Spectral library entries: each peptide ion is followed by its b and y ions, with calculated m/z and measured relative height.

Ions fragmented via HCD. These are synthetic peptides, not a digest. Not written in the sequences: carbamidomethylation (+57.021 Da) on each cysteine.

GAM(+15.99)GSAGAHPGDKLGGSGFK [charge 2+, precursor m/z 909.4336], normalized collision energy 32
(147.113 31)(y1) (276.101 31)(b3) (294.181 42)(y2) (333.123 31)(b4) (351.203 62)(y3) (427.185 31)(b10++) (438.235 42)(y4) (491.192 31)(b6)
(495.256 62)(y5) (531.783 21)(y11++) (552.278 219)(y6) (600.312 21)(y12++) (619.250 52)(b8) (635.831 21)(y13++) (665.362 104)(y7) (699.860 52)(y15++)
(743.376 42)(y16++) (756.309 250)(b9) (762.847 21)(b18++) (771.887 62)(y17++) (793.457 188)(y8) (836.381 42)(b19++) (845.404 104)(y18++) (908.484 31)(y9)
(965.505 115)(y10) (1025.411 52)(b12) (1062.558 1000)(y11) (1199.617 198)(y12) (1270.654 62)(y13) (1327.675 115)(y14) (1398.712 73)(y15) (1485.745 31)(y16)
(1542.766 42)(y17)

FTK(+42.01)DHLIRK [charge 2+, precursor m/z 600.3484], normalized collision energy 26
(147.113 160)(y1) (249.123 580)(b2) (303.214 310)(y2) (333.724 30)(y5++) (416.298 260)(y3) (419.229 90)(b3) (476.290 710)(y7++) (526.814 920)(y8++)
(527.296 900)(b8++) (529.382 290)(y4) (534.256 470)(b4) (666.441 1000)(y5) (671.315 180)(b5) (781.468 570)(y6) (784.399 210)(b6) (897.483 210)(b7)
(951.573 370)(y7) (1052.621 80)(y8) (1053.584 120)(b8)

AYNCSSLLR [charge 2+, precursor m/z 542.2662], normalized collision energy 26
(175.119 80)(y1) (235.108 360)(b2) (288.203 110)(y2) (349.151 110)(b3) (368.195 70)(y6++) (401.287 40)(y3) (425.216 290)(y7++) (488.319 180)(y4)
(506.748 110)(y8++) (509.181 30)(b4) (575.351 500)(y5) (735.382 430)(y6) (849.425 1000)(y7)

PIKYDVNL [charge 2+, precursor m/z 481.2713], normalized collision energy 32
(132.102 640)(y1) (211.144 550)(b2) (246.145 460)(y2) (309.168 210)(b5++) (339.239 460)(b3) (358.703 270)(b6++) (415.724 190)(b7++) (502.302 330)(b4)
(617.329 1000)(b5) (716.398 690)(b6) (751.398 720)(y6) (830.441 300)(b7) (864.483 210)(y7)

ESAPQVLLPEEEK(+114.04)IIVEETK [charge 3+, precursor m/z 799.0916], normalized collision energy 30
(147.113 40)(y1) (217.082 50)(b2) (248.160 110)(y2) (288.119 20)(b3) (377.203 50)(y3) (506.246 140)(y4) (513.230 20)(b5) (537.314 40)(y8++)
(601.835 20)(y9++) (605.314 170)(y5) (612.299 30)(b6) (666.356 30)(y10++) (718.398 230)(y6) (725.383 20)(b7) (779.404 1000)(y12++) (831.482 160)(y7)
(835.946 300)(y13++) (838.467 30)(b8) (839.438 10)(b14++) (892.488 90)(y14++) (942.022 90)(y15++) (1006.052 20)(y16++) (1054.578 150)(y17++) (1073.620 50)(y8)
(1202.663 30)(y9) (1331.705 40)(y10) (1460.748 20)(y11) (1557.801 200)(y12)

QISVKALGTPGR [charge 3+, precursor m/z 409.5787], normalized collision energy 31
(165.100 230)(y3++) (175.119 380)(y1) (215.624 20)(y4++) (232.140 160)(y2) (242.150 50)(b2) (329.193 1000)(y3) (400.243 170)(y8++) (430.241 170)(y4)
(449.777 20)(y9++) (487.262 960)(y5) (493.293 80)(y10++) (556.345 60)(b5) (600.346 440)(y6) (671.383 530)(y7) (799.478 140)(y8)

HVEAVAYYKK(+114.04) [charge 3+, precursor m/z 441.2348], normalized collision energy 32
(237.135 410)(b2) (261.156 130)(y1) (358.192 10)(y4++) (366.177 200)(b3) (389.251 190)(y2) (437.214 1000)(b4) (536.283 470)(b5) (552.314 180)(y3)
(607.320 250)(b6) (715.377 80)(y4) (770.383 40)(b7) (786.414 50)(y5) (933.446 20)(b8)

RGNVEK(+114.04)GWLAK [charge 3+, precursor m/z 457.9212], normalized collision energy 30
(147.113 370)(y1) (214.130 20)(b2) (218.150 510)(y2) (328.173 530)(b3) (331.234 240)(y3) (399.714 50)(b6++) (408.740 60)(y6++) (427.241 770)(b4)
(517.313 140)(y4) (521.265 50)(b8++) (556.284 610)(b5) (574.335 1000)(y5) (577.807 30)(b9++) (613.325 50)(b10++) (798.422 60)(b6) (816.473 210)(y6)
(855.443 30)(b7) (945.515 60)(y7) (1041.522 30)(b8)

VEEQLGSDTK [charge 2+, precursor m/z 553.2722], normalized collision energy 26
(147.113 40)(y1) (229.118 820)(b2) (248.160 200)(y2) (358.161 130)(b3) (363.187 60)(y3) (374.695 20)(y7++) (439.217 60)(y8++) (450.219 80)(y4)
(486.219 130)(b4) (503.738 50)(y9++) (507.241 700)(y5) (599.304 110)(b5) (620.325 400)(y6) (656.325 20)(b6) (748.384 230)(y7) (858.384 40)(b8)
(877.426 1000)(y8) (1006.469 260)(y9)

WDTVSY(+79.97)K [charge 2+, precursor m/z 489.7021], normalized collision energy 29
(147.113 50)(y1) (302.114 200)(b2) (390.142 220)(y2) (403.161 70)(b3) (477.174 810)(y3) (576.243 460)(y4) (677.291 1000)(y5) (792.318 810)(y6)

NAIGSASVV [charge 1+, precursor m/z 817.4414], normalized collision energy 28
(186.087 480)(b2) (217.155 60)(y2) (299.171 1000)(b3) (304.187 70)(y3) (356.193 390)(b4) (375.224 40)(y4) (443.225 240)(b5) (462.256 60)(y5)
(514.262 320)(b6) (519.277 150)(y6) (601.294 320)(b7) (632.361 200)(y7) (700.362 200)(b8)

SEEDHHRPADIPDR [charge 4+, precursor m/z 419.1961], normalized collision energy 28
(175.119 340)(y1) (194.103 340)(y3++) (217.082 180)(b2) (290.146 160)(y2) (346.124 10)(b3) (359.525 50)(y9+++) (387.199 960)(y3) (392.167 230)(b10+++)
(405.211 370)(y10+++) (443.553 90)(y11+++) (446.189 20)(b7++) (461.151 20)(b4) (470.254 150)(y8++) (486.568 460)(y12+++) (500.283 130)(y4) (529.582 410)(y13+++)
(538.783 400)(y9++) (587.747 1000)(b10++) (598.210 20)(b5) (607.313 50)(y10++) (615.310 20)(y5) (644.289 80)(b11++) (664.826 30)(y11++) (686.347 10)(y6)
(783.400 60)(y7) (891.370 20)(b7)

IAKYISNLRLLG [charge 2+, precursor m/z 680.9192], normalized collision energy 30
(185.128 100)(b2) (189.123 20)(y2) (302.207 20)(y3) (313.223 190)(b3) (476.287 490)(b4) (530.319 80)(b9++) (571.393 60)(y5) (586.861 150)(b10++)
(588.859 870)(y10++) (589.371 610)(b5) (624.377 280)(y11++) (643.403 120)(b11++) (676.403 20)(b6) (685.436 150)(y6) (772.468 750)(y7) (885.552 880)(y8)
(1048.615 1000)(y9) (1059.631 30)(b9) (1176.710 120)(y10) (1247.747 20)(y11)